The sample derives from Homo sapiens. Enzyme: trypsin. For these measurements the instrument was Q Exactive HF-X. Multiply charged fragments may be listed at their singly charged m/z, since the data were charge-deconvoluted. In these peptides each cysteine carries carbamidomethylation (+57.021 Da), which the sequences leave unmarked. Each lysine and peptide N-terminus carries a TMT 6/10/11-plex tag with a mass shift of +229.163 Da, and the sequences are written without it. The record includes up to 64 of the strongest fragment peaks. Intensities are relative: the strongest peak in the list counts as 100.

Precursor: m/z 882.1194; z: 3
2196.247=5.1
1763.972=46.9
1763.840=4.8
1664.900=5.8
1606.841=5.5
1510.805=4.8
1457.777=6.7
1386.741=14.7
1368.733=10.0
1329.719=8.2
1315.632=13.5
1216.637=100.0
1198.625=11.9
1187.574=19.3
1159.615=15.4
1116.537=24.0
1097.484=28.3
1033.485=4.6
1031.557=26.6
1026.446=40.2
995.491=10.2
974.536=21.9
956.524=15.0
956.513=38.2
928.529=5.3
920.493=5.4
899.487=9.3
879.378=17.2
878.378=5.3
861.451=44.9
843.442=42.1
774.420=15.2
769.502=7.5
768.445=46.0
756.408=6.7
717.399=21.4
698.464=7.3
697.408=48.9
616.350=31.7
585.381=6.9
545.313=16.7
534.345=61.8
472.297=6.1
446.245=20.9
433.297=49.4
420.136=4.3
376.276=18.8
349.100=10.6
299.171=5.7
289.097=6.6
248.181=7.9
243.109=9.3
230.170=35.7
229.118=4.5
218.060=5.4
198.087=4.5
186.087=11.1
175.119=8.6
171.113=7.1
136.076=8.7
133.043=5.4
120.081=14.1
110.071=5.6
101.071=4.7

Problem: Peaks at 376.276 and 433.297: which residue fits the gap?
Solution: The spacing comes out at 57.021. That corresponds to glycine (G), residue mass 57.021.

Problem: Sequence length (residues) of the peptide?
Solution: It has 23 residues.

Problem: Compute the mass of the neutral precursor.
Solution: Evaluating 3 × (m/z − 1.00728) gives 2643.336 Da.

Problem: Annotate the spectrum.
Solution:
  376.276 y1 +K
  433.297 y2 +G
  534.345 y3 +T
  697.408 y4 +Y
  768.445 y5 +A
  899.487 y6 +M
  956.513 y7 +G
  1116.537 y8 +C
  1187.574 y9 +A
  1315.632 y11 +GA
  446.245 b2 +TD
  545.313 b3 +V
  616.350 b4 +A
  717.399 b5 +T
  774.420 b6 +G
  861.451 b7 +S
  974.536 b8 +L
  1031.557 b9 +G
  1159.615 b10 +Q
  1216.637 b11 +G
  1329.719 b12 +L
  1386.741 b13 +G
  1457.777 b14 +A
  756.408 b6-18
  843.442 b7-18
  956.524 b8-18
  1198.625 b11-18
  1368.733 b13-18
  1510.805 b15-18
  171.113 internal VA
  186.087 internal GQ
  218.060 internal CG
  243.109 internal GQG
  289.097 internal ACG
  299.171 internal LGQ
  349.100 internal CGM
  420.136 internal ACGM
  101.071 imm. Q
  133.043 imm. C(cam)
  136.076 imm. Y
  230.170 intact tag

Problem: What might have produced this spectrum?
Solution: TDVATGSLGQGLGAACGMAYTGK (99%)